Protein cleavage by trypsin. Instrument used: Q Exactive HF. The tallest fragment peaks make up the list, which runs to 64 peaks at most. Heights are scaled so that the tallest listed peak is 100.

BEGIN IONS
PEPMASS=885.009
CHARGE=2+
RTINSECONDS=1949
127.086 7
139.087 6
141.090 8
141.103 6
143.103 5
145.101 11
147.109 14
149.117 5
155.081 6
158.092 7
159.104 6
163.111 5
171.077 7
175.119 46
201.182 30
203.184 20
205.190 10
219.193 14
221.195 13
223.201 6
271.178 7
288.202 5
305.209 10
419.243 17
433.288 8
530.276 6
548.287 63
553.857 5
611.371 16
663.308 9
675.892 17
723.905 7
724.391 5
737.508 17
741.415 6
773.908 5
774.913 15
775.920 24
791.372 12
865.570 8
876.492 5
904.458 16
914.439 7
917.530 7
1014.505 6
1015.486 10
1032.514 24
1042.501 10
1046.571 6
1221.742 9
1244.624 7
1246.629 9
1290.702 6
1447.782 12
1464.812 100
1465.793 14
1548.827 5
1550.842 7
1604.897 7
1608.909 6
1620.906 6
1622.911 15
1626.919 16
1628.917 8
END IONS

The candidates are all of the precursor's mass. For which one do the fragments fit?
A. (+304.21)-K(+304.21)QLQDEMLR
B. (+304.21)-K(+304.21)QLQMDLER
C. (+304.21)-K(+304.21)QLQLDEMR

Answer: A
The b and y ions that match come to 15 for A, 8 for B and 8 for C.

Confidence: 99%
Peak labels:
- y1-17, 158.092
- y1, 175.119
- y2-17, 271.178
- y2, 288.202
- y3, 419.243
- y4-18, 530.276
- y4, 548.287
- b4^2, 553.857
- b5^2, 611.371
- y5, 663.308
- b6^2, 675.892
- b1, 737.508
- b7^2, 741.415
- y6, 791.372
- b2, 865.570
- precursor-17^2, 876.492
- y7, 904.458
- y8-18, 1014.505
- y8-17, 1015.486
- y8, 1032.514
- b5, 1221.742
- b7-17, 1464.812